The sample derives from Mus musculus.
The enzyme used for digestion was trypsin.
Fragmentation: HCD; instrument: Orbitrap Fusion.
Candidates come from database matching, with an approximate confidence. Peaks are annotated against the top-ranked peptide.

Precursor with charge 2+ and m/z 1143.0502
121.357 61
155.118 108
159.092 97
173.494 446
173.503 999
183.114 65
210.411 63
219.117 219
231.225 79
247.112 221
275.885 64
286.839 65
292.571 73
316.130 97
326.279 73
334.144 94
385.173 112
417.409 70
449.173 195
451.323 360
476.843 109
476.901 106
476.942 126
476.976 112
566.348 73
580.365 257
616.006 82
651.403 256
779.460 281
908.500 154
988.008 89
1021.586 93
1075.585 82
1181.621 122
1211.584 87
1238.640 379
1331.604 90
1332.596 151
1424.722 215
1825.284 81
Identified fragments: 159.092 is W immonium, 183.114 is b(2)-CH4SO, 219.117 is a(2), 247.112 is b(2), 316.130 is b(3)-H2O, 334.144 is b(3), 385.173 is b(4)-CH4SO, 449.173 is b(4), 451.323 is y(1), 580.365 is y(2), 651.403 is y(3), 779.460 is y(4), 908.500 is y(5), 1021.586 is y(6), 1181.621 is y(7), 1238.640 is y(8), 1424.722 is y(9)
Proposed sequence: M[Oxidation]VSDINNAWGC[Carbamidomethyl]LEQAEK[TMTpro] - near certain
Modified residues: oxidation on M1, carbamidomethylation on C11 and a TMTpro tag on K17 | Calculated mass: 2284.0789 Da | Explained intensity: 49% | Bond coverage: 12 of 16 | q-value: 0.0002 | Protein: Alpha-actinin-1 (Actn1, Q7TPR4) | Location: 360-376